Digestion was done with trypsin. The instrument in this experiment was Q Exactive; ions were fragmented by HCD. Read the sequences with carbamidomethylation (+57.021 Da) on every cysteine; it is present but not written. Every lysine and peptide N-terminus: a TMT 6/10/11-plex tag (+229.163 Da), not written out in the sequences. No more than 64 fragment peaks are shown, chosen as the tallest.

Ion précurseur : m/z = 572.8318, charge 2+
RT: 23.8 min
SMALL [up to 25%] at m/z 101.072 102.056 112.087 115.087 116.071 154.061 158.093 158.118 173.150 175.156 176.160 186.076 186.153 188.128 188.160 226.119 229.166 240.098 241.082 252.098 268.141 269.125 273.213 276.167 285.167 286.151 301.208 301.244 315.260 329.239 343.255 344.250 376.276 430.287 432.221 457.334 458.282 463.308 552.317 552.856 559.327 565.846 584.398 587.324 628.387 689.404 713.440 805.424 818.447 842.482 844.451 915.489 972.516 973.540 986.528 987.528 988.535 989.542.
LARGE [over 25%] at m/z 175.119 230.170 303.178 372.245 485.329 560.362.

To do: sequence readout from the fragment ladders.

Precursor m/z = 572.8318, charge = 2+, neutral mass = 1143.649 Da.

y series read C-terminus first; origin at water plus a proton (19.018):
y1 175.119: +156.101 = R
y2 303.178: +128.059 = Q
y3 432.221: +129.043 = E
y 844.451: +412.230 = residues not identified by this step
Intact peptide (MH+) less the final y ion: 300.21 = A with the terminal +229.16

From the N-terminus, the b series, with one proton (1.007) as its origin:
b1 301.208: +300.201 = A with the terminal +229.16
b2 372.245: +71.037 = A
b3 485.329: +113.084 = L/I
b4 584.398: +99.069 = V
b5 713.440: +129.042 = E
b6 842.482: +129.042 = E
Subtracting water and the last b ion from MH+: 284.16 = a gap (could be Q + R, in either order)

Peptide match AAIVEEQR; calc. mass 1143.645 Da. The steps do not tell L from I, so the letters chosen there are not shown by the ladders.

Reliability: almost certain, 99%
Peak identities:
101.072	immonium Q
102.056	immonium E
112.087	immonium R-NH3
158.093	y1-NH3
175.119	y1
230.170	cleaved tag
273.213	a1
285.167	y2-H2O
286.151	y2-NH3
301.208	b1
303.178	y2
344.250	a2
372.245	b2
432.221	y3
457.334	a3
485.329	b3
584.398	b4
713.440	b5
842.482	b6
844.451	y7